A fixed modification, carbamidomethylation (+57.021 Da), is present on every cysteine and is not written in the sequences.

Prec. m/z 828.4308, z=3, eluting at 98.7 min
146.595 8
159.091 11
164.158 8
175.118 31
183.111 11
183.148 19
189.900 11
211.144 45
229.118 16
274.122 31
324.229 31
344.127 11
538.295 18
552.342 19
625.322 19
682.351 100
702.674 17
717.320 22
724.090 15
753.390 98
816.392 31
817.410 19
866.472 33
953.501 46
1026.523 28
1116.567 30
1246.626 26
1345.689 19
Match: ICLSNEVPLLVEYSLAGSSYLR (0.99)
Modified residues: only the fixed ones
Molecular formula: C111H179N27O35S
Theoretical neutral mass: 2482.2778 Da
Matched intensity: 80%
Cleavages seen: 12 of 21
Measured neutral mass: 2482.271 Da
Stretches of unproven order: I1-C2, L3-E6, P8-L9, L10-E12, S19-L21
Assignments:
y1 175.118
int. PL-CO 183.148
int. PL 211.144
int. EV 229.118
b2 274.122
int. PLL 324.229
y4 538.295
int. PLLVE 552.342
y5 625.322
y6 682.351
b6 717.320
y7 753.390
b7 816.392
y8 866.472
y9 953.501
b9 1026.523
y10 1116.567

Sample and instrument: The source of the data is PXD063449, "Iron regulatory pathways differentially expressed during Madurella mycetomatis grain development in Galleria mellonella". Species sampled: Madurella mycetomatis. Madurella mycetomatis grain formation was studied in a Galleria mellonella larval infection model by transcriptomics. Experimental condition: strain: MM55; material: mycelia; treatment: iron limitation; time: 7 days; medium: iron-deplete yeast nitrogen base with glucose and glutamine, pH 6.5; extract: SDS lysate, FASP tryptic digest. Cleaved with trypsin. Which instrument and fragmentation? Q Exactive and HCD.